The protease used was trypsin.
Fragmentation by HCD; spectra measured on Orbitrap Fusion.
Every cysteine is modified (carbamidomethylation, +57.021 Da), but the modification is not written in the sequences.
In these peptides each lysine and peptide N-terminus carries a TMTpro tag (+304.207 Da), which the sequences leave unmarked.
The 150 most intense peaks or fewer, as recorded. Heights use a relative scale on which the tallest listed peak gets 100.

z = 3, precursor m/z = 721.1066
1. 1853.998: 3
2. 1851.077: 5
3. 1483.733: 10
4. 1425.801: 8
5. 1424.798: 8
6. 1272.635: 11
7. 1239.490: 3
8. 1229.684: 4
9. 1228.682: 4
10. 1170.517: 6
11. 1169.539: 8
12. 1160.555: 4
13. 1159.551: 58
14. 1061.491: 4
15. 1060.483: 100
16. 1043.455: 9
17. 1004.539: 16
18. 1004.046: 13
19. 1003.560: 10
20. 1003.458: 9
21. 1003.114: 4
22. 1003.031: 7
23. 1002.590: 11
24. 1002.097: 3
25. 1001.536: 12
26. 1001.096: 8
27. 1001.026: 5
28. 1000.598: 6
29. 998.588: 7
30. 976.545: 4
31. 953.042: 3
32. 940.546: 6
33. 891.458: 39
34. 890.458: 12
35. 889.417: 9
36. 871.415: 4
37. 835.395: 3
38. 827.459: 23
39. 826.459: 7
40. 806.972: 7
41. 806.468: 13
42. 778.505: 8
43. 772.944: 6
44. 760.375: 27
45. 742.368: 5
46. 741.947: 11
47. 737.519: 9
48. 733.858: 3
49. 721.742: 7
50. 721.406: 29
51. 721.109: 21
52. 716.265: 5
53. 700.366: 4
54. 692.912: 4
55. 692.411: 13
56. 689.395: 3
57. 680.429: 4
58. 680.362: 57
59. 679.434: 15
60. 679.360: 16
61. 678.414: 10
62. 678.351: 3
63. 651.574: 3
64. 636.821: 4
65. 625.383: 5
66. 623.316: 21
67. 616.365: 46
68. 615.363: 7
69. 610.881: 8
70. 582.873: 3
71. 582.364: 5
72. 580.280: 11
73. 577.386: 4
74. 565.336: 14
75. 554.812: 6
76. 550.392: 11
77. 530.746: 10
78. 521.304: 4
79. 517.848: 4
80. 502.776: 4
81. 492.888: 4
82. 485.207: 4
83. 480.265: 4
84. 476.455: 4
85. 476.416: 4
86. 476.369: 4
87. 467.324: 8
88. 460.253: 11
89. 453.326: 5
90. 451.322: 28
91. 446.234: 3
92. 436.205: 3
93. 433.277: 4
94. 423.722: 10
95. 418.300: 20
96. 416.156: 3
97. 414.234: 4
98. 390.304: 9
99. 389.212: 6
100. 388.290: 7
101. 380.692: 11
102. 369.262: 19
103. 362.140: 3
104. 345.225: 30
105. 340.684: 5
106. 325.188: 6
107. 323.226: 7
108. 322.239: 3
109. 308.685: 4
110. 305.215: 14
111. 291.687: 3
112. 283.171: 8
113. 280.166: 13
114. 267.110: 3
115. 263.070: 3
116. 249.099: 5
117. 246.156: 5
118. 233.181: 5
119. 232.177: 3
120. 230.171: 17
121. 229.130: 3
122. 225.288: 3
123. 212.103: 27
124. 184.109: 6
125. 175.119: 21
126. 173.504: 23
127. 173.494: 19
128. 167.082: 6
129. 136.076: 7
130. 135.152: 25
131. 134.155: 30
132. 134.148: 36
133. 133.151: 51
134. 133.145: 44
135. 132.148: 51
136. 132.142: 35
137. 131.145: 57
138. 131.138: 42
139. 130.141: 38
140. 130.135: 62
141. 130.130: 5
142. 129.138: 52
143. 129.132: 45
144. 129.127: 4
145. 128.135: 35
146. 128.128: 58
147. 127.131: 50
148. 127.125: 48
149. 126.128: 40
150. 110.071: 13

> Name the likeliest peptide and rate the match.
KPVTEGYVEVK, 99%

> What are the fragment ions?
126.128 (reporter); 127.125 (reporter); 127.131 (reporter); 128.128 (reporter); 128.135 (reporter); 129.127 (reporter); 129.132 (reporter); 129.138 (reporter); 130.130 (reporter); 130.135 (reporter); 130.141 (reporter); 131.138 (reporter); 131.145 (reporter); 132.142 (reporter); 132.148 (reporter); 133.145 (reporter); 133.151 (reporter); 134.148 (reporter); 134.155 (reporter); 135.152 (reporter); 136.076 (immonium Y); 305.215 (whole tag); 369.262 (b1²⁺); 451.322 (y1); 467.324 (b3²⁺); 517.848 (b4²⁺); 550.392 (y2); 582.364 (b5²⁺); 610.881 (b6²⁺); 679.434 (y3); 692.411 (b7²⁺); 692.912 (b7²⁺ 13C); 721.109 (parent³⁺); 737.519 (b1); 741.947 (b8²⁺); 778.505 (y4); 806.468 (b9²⁺); 806.972 (b9²⁺ 13C); 998.588 (y6); 1228.682 (y8); 1229.684 (y8 13C); 1424.798 (y10); 1425.801 (y10 13C)
Another precursor seems to contribute: IM(ox)DPNIVGNEHYDVAR [z=3] - 175.119 (y1); 246.156 (y2); 345.225 (y3); 460.253 (y4); 565.336 (b2); 623.316 (y5); 680.362 (b3); 760.375 (y6); 889.417 (y7); 891.458 (b5); 1003.458 (y8); 1004.539 (b6); 1060.483 (y9); 1159.551 (y10); 1272.635 (y11); 1483.733 (y13)